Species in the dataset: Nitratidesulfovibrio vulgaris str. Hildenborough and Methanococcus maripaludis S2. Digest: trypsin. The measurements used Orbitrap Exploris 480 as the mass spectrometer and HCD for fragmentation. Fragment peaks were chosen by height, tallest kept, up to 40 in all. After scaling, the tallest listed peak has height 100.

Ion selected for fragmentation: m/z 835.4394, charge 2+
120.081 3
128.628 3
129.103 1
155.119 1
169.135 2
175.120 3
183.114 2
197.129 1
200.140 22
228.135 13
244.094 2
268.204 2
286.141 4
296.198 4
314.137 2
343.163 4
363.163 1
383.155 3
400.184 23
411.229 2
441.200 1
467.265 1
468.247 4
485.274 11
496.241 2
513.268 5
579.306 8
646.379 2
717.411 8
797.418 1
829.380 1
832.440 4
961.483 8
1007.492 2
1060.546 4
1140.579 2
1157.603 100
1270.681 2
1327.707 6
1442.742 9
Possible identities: {"NIDGLPVEDAMNLLR": 0.99}
Modified residues: none
Formula: C71H120N20O24S
Calculated mass: 1668.8505 Da
Bonds covered: 10 of 14
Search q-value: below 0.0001
Protein match: Large ribosomal subunit protein uL22 (rplV, Q72CH5)
Position in protein: 23-37
Measured neutral mass: 1668.864 Da
Order not shown by the fragments: N1-I2, M11-L14
Peak identities:
mz,ion
169.135,int. PV-28
175.120,y1
197.129,int. PV
200.140,a2
228.135,b2
286.141,int. IDG
343.163,b3
383.155,b4-17
400.184,b4
441.200,int. PVED
485.274,a5
496.241,b5-17
513.268,b5
579.306,y10^2
646.379,y5
717.411,y6
832.440,y7
961.483,y8
1060.546,y9
1140.579,y10-17
1157.603,y10
1270.681,y11
1327.707,y12
1442.742,y13